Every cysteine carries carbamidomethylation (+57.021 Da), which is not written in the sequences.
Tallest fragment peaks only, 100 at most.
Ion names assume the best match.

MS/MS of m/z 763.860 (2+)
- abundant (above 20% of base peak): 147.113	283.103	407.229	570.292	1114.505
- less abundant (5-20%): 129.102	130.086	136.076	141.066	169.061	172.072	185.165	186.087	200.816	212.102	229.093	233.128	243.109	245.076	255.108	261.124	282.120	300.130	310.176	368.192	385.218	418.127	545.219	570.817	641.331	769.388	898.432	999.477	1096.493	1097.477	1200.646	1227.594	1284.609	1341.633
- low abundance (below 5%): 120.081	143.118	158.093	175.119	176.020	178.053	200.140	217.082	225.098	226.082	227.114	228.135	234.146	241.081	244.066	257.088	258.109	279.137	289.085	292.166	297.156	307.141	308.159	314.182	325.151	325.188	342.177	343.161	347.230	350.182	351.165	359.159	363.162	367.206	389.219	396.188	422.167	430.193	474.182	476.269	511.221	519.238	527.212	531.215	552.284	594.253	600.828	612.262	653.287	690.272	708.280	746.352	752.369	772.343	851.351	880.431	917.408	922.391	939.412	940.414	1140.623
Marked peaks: 129.10 y1-H2O, 130.09 y1-NH3, 136.08 imm. Y, 147.11 y1, 158.09 a2, 169.06 b2-NH3, 172.07 int. NG, 186.09 b2, 217.08 int. DT, 225.10 b3-H2O, 226.08 b3-NH3, 228.14 int. GGI, 229.09 int. NGG, 233.13 int. YP-CO, 243.11 b3, 258.11 int. EQ, 261.12 int. YP, 282.12 b4-H2O, 283.10 b4-NH3, 292.17 y2-H2O, 300.13 b4, 310.18 y2, 342.18 int. NGGI, 343.16 int. GGID, 359.16 int. TEQ, 389.22 y3-H2O, 396.19 b5-NH3, 407.23 y3, 430.19 int. TEQA, 474.18 int. DTEQ, 552.28 y4-H2O, 570.29 y4, 612.26 b7-NH3, 641.33 y5, 752.37 y6-NH3, 769.39 y6, 898.43 y7, 939.41 b10-H2O, 940.41 b10-H2O 13C, 999.48 y8, 1096.49 y9-H2O, 1097.48 y9-NH3, 1114.51 y9, 1227.59 y10, 1284.61 y11, 1341.63 y12
ID: ANGGIDTEQAYPYK
Chance of being right: 98%
Modified residues: none; Formula: C67H99N17O24; Explained intensity: 70%; Bonds covered: 12 of 13; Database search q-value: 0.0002; Stretches of unproven order: A1-N2

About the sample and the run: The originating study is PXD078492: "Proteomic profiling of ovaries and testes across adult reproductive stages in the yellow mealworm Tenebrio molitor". The sample is from Tenebrio molitor. Sample details: material: ovary; time: 1 days post-eclosion. Protein digestion was performed with trypsin. Run on Q Exactive HF, fragmented with HCD.